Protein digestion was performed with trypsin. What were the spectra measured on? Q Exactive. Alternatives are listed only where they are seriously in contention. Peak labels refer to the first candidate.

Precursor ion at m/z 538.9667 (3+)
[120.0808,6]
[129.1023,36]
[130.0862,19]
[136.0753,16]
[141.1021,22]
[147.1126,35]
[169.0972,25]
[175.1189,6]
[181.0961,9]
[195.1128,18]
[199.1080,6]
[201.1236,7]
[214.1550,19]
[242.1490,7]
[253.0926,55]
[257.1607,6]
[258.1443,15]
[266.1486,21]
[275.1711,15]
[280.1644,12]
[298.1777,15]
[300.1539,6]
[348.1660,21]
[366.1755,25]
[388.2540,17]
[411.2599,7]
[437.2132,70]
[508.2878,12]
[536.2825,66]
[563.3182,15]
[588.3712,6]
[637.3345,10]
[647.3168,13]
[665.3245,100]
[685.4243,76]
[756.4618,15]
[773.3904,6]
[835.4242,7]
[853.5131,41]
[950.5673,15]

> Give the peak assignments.
y1 +K at 147.1126 | y2 +Q at 275.1711 | y3 +L at 388.2540 | y5 +TV at 588.3712 | y6 +P at 685.4243 | y7 +A at 756.4618 | y8 +P at 853.5131 | y9 +P at 950.5673 | b2 +HD at 253.0926 | b3 +L at 366.1755 | b4 +A at 437.2132 | b5 +V at 536.2825 | b6 +E at 665.3245 | y1-H2O at 129.1023 | y1-NH3 at 130.0862 | y2-H2O at 257.1607 | y2-NH3 at 258.1443 | b3-H2O at 348.1660 | b6-H2O at 647.3168 | a5 at 508.2878 | internal PA-CO at 141.1021 | internal PA at 169.0972 | internal PT-H2O at 181.0961 | internal PP at 195.1128 | internal PT at 199.1080 | internal TV at 201.1236 | internal LQ-CO at 214.1550 | internal LQ at 242.1490 | internal PPA at 266.1486 | internal PTV-H2O at 280.1644 | internal PTV at 298.1777 | internal DLA at 300.1539 | internal PTVL at 411.2599 | internal PPAPTV at 563.3182

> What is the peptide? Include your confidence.
HDLAVEPPAPTVLQK
Chance of being right: 99%

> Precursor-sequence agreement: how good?
Expected m/z 538.9665; deviation +0.3 ppm.

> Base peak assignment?
m/z 665.3245 is assigned as b6, that is, the first 6 residues (HDLAVE), charge 1+.